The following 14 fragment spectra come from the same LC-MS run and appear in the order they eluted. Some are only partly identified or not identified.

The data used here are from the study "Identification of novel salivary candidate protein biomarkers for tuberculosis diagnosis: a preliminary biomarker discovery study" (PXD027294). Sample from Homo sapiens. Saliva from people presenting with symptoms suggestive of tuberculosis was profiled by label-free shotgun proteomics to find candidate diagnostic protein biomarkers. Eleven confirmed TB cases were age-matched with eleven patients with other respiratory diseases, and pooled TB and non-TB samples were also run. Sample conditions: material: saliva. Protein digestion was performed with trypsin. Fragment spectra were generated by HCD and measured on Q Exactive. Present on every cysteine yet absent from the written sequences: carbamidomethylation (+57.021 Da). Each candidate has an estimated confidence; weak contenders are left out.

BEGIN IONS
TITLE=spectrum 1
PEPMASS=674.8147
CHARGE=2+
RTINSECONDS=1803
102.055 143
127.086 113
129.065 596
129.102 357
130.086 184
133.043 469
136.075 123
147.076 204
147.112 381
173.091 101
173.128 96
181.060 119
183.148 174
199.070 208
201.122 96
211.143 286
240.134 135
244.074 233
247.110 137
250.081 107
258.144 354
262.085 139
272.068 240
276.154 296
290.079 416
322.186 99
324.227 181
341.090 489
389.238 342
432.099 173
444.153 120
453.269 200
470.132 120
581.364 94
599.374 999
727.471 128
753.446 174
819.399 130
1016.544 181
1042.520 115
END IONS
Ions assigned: 147.112: y1 +K | 276.154: y2 +E | 389.238: y3 +L | 599.374: y5 +PL | 290.079: b2 +EC | 129.102: y1-H2O | 130.086: y1-NH3 | 258.144: y2-H2O | 581.364: y5-H2O | 753.446: y6-NH3 | 1042.520: y8-NH3 | 272.068: b2-H2O | 432.099: b3-H2O | 102.055: a1 | 262.085: a2 | 183.148: PL-CO internal | 211.143: PL internal | 324.227: PLL internal | 453.269: PLLE internal | 133.043: Imm-C(cam)
Match: ECCEK(carb)PLLEK, about even

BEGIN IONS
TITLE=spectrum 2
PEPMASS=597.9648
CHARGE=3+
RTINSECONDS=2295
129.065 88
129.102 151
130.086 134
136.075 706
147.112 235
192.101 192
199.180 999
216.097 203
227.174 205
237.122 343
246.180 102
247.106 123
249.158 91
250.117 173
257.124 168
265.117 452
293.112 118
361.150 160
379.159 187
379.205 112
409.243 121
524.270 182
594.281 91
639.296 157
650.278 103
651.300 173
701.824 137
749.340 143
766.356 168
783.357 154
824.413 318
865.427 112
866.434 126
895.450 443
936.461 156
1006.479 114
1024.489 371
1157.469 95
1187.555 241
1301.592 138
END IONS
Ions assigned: 147.112: y1 +K | 246.180: y2 +V | 409.243: y3 +Y | 524.270: y4 +D | 639.296: y5 +D | 824.413: y7 +GK | 895.450: y8 +A | 1024.489: y9 +E | 1187.555: y10 +Y | 594.281: y10^2 | 1301.592: y11 +N | 651.300: y11^2 | 701.824: y12^2 +T | 783.357: y13^2 +Y | 227.174: b2 +LI | 129.102: y1-H2O | 130.086: y1-NH3 | 1006.479: y9-H2O | 199.180: a2 | 129.065: AG internal | 216.097: TN internal | 237.122: YT-CO internal | 247.106: YT-H2O internal | 265.117: YT internal | 293.112: YE internal | 361.150: YTN-H2O internal | 379.159: YTN internal | 136.075: Imm-Y
Match: LIYTNYEAGKDDYVK, almost certain
Intensity explained: 81%
Specificity: one end was not made by the enzyme

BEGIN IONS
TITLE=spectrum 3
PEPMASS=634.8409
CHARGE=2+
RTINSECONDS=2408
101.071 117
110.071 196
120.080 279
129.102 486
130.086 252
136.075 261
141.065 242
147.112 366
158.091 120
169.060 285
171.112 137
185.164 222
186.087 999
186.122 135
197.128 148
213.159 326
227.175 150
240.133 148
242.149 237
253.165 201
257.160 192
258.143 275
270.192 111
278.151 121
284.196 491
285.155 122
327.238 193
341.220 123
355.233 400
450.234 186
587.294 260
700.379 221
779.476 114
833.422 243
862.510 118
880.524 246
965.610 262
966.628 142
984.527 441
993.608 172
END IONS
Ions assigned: 147.112: y1 +K | 278.151: y2 +M | 450.234: y4 +TA | 587.294: y5 +H | 700.379: y6 +L | 984.527: y9 +GNL | 186.087: b2 +AN | 285.155: b3 +V | 129.102: y1-H2O | 130.086: y1-NH3 | 169.060: b2-NH3 | 158.091: a2 | 257.160: a3 | 341.220: NLL internal | 110.071: Imm-H
Match: ANVGNLLHTAMK, almost certain
Intensity explained: 45%
Specificity: one end was not made by the enzyme

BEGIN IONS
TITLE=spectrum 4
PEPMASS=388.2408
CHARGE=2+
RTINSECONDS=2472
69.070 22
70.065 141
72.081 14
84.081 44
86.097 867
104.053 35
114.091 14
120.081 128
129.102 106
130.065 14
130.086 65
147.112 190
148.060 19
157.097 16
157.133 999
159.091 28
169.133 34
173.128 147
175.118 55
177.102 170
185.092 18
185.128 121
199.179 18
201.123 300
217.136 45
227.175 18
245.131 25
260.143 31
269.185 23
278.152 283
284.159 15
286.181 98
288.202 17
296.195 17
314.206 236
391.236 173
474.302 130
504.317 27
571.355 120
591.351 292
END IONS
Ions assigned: 147.112: y1 +K | 278.152: y2 +M | 391.236: y3 +L | 504.317: y4 +I | 591.351: y5 +S | 185.128: b2 +AI | 129.102: y1-H2O | 130.086: y1-NH3 | 260.143: y2-H2O | 157.133: a2 | 173.128: IS-CO internal | 199.179: IL-CO internal | 201.123: IS internal | 217.136: LM-CO internal | 227.175: IL internal | 245.131: LM internal | 296.195: ISI-H2O internal | 314.206: ISI internal | 84.081: Imm-K-NH3 | 86.097: Imm-L/I | 104.053: Imm-M
Match: AISILMK, almost certain
Intensity explained: 79%
Specificity: one end was not made by the enzyme

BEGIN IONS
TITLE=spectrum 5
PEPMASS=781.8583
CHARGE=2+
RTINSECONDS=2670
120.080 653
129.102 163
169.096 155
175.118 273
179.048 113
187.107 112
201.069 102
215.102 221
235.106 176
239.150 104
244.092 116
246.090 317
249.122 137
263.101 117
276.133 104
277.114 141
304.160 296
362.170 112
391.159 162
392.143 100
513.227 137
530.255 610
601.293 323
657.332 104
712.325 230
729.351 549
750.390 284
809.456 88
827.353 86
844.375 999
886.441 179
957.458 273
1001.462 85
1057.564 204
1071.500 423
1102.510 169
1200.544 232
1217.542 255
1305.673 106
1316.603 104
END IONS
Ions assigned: 175.118: y1 +R | 1071.500: y8 | 1200.544: y9 +E | 215.102: b2 +VD | 362.170: b3 +F | 187.107: a2 | 392.143: DFE internal | 120.080: Imm-F
Match: VDFEEFVRMM(ox)SR at M+1, less likely; else VDFEEFVRM(ox)MSR at M+1, less likely
Positional isomers that this scan does not fully resolve.

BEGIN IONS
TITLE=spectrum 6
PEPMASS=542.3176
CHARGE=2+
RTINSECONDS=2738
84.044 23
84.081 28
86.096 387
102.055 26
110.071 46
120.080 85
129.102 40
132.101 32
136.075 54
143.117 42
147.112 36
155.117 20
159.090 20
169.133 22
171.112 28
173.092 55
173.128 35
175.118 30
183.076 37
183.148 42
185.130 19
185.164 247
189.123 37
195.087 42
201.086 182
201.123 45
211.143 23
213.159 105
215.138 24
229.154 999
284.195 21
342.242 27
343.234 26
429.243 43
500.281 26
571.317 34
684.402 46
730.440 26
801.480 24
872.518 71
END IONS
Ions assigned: -
Match: no peptide assigned

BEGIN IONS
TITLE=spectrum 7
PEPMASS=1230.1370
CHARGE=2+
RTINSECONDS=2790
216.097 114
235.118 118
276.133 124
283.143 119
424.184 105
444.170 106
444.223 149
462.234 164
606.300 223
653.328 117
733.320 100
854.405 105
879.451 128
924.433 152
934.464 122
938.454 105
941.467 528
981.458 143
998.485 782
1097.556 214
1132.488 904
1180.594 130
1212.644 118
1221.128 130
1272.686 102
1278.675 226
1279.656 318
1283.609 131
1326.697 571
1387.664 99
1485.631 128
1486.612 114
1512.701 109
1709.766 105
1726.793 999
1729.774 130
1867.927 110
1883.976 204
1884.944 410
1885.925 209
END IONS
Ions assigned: 653.328: y5 | 854.405: y7 +SN | 1278.675: y11 | 1884.944: y16 | 1180.594: y20^2 | 462.234: b4 | 1867.927: y16-NH3 | 934.464: y16-NH3^2 | 444.223: b4-H2O | 1221.128: parent-H2O^2
Match: VFQSLPHEN(deam)KPLTLSNYQTNK, less likely; else VFQSLPHENKPLTLSNYQTNK at M+1, less likely; else VFQSLPHENKPLTLSN(deam)YQTNK, less likely

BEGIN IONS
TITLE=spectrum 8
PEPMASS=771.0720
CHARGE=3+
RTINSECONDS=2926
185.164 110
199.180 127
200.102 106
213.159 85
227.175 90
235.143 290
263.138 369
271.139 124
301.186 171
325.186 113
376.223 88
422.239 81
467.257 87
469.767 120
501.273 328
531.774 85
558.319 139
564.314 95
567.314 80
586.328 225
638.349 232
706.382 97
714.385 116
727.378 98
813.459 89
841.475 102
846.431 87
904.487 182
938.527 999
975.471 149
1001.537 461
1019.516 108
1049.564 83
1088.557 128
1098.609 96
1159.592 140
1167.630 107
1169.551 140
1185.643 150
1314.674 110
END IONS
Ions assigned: 727.378: y7 | 846.431: y17^2
Match: RPPTPAGGRPDSPGLQAPAGQQR, about even

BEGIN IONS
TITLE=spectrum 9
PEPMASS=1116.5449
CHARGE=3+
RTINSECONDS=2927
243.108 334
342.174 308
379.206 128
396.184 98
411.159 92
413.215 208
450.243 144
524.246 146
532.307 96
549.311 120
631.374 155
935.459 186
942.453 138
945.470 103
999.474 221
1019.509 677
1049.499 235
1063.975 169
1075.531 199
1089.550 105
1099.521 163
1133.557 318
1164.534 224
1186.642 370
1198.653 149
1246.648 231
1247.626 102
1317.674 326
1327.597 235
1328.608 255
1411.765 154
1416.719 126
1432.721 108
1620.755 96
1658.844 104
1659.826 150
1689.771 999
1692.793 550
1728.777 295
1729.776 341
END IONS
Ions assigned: 379.206: y3 +FGR | 450.243: y4 +A | 549.311: y5 +V | 935.459: y9 | 1049.499: y10 +N | 1164.534: y11 +D | 1327.597: y12 +Y | 1728.777: y15 +TNW | 1328.608: y12 M+1 | 1729.776: y15 M+1
Match: NMVIFRNVVDGQPFTNWYDNGSNQVAFGR at M+2, more likely than not; else NMVIFRN(deam)VVDGQPFTNWYDNGSNQVAFGR at M+1, less likely
The 1 Da shift has two readings: isotope or deamidation.

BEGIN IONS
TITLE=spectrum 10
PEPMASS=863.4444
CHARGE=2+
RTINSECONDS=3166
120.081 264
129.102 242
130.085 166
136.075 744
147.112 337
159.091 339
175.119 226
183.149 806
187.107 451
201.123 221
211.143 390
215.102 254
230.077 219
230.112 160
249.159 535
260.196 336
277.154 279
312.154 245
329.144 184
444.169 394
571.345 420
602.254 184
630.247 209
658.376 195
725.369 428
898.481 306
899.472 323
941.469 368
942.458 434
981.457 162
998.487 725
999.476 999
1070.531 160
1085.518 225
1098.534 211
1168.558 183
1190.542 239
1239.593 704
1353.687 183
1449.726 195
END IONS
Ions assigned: 147.112: y1 +K | 260.196: y2 +I | 571.345: y5 +PVD | 658.376: y6 +S | 1168.558: y11 | 1239.593: y12 +A | 1449.726: y14 +PI | 725.369: y14^2 | 277.154: b2 +LY | 129.102: y1-H2O | 130.085: y1-NH3 | 249.159: a2 | 312.154: PVD internal | 136.075: Imm-Y
Match: LYPIAN(-nh3)GNNQSPVDIK, less likely; else LYPIANGN(-nh3)NQSPVDIK, less likely; else LYPIANGNN(-nh3)QSPVDIK, less likely; else LYPIANGNNQ(-nh3)SPVDIK, less likely
Positional isomers that this scan does not fully resolve.

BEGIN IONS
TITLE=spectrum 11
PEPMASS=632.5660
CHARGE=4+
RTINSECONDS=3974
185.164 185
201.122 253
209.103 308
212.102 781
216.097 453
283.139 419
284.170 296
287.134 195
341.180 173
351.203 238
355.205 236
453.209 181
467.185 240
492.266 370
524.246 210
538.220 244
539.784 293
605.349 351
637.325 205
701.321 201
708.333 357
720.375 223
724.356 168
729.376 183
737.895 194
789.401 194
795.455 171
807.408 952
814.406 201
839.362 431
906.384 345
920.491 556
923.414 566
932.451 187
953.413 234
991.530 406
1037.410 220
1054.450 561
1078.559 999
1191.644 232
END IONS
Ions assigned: 284.170: y2 +HK | 355.205: y3 +A | 492.266: y4 +H | 605.349: y5 +L | 720.375: y6 +D | 807.408: y7 +S | 920.491: y8 +L | 991.530: y9 +A | 1078.559: y10 +S | 539.784: y10^2 | 1191.644: y11 +L | 216.097: b2 +TN | 287.134: b3 +A | 923.414: b9 | 1054.450: b10 +M | 789.401: y7-H2O | 906.384: b9-NH3 | 453.209: b9-H2O^2 | 201.122: LS internal | 209.103: AH internal | 212.102: PN internal | 283.139: PNA internal | 467.185: HVDD internal
Match: TNAVAHVDDMPNALSALSDLHAHK, almost certain
Intensity explained: 71%
Specificity: one end was not made by the enzyme

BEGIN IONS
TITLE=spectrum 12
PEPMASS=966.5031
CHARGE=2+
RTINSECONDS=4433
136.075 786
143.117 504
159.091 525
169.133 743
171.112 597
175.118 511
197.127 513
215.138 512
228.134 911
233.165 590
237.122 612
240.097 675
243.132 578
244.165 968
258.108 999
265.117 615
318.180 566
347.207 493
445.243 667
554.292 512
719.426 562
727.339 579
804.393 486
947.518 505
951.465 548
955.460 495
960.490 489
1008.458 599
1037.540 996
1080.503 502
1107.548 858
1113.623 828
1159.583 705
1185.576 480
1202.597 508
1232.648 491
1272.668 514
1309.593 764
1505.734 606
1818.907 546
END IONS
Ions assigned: -
Match: unassigned

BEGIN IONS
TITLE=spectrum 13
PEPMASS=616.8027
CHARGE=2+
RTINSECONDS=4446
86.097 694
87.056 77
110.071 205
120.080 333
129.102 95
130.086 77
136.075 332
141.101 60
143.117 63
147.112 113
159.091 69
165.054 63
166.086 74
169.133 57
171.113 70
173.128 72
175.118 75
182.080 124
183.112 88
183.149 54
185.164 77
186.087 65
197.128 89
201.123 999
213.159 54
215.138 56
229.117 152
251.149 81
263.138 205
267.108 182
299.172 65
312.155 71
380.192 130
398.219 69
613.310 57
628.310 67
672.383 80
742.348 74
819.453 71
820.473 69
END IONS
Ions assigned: -
Match: unassigned

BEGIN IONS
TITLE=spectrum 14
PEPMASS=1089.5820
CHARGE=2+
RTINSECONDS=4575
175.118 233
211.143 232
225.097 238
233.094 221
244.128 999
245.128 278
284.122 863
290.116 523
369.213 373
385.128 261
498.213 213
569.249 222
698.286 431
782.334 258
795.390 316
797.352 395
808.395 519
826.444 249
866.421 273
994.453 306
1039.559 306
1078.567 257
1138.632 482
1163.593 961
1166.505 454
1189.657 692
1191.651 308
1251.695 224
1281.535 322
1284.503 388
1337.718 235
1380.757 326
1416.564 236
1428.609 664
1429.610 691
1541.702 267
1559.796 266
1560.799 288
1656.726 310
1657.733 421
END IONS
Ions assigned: 244.128: y2 +PQ | 826.444: b7 | 1039.559: b9 +VN | 1138.632: b10 +V | 1251.695: b11 +I
Match: IFIHSLDVNVIQQVVDNPQ, highly likely
Intensity explained: 15%
Specificity: one end was not made by the enzyme